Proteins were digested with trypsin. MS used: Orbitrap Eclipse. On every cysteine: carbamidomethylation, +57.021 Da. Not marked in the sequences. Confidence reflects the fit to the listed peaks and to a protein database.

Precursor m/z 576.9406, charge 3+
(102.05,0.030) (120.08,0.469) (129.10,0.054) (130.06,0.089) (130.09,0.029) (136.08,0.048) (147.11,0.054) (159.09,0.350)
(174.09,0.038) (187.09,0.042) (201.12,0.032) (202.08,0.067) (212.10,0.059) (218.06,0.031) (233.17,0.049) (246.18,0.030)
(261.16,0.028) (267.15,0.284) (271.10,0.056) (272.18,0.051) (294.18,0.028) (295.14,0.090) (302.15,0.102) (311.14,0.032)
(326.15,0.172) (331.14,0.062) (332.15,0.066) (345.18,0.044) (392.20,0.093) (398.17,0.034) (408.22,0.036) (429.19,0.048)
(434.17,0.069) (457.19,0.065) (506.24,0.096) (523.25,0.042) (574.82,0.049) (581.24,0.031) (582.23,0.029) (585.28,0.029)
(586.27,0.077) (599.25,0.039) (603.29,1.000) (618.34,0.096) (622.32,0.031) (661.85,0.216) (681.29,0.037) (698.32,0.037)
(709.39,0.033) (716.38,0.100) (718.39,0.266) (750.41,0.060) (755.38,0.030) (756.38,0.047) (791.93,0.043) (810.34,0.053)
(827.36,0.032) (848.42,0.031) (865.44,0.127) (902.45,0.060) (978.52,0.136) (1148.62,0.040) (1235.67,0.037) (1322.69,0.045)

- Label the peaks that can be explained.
  147.11,y1 +K
392.20,y3 +NM
506.24,y4 +N
603.29,y5 +P
302.15,y5(2+)
716.38,y6 +I
902.45,y7 +W
202.08,b2 +NS
599.25,b5 +SYF
698.32,b6 +V
827.36,b7 +E
129.10,y1-H2O
130.09,y1-NH3
586.27,y5-NH3
271.10,b3-H2O
434.17,b4-H2O
581.24,b5-H2O
582.23,b5-NH3
681.29,b6-NH3
810.34,b7-NH3
174.09,a2
212.10,int. PN
311.14,int. YF
326.15,int. PNN
398.17,int. SYF
457.19,int. PNNM
102.05,Imm-E
120.08,Imm-F
136.08,Imm-Y
159.09,Imm-W

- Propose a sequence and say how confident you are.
  NSSYFVEWIPNNMK (99%)

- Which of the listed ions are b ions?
  b2, b5, b6 and b7.

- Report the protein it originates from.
  Tubulin beta chain (P10878), residues 337 to 350.

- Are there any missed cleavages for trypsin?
  No missed cleavages.

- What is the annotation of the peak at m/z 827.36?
  Ion b7 is the peak at m/z 827.36: the first 7 residues (NSSYFVE), charge 1+.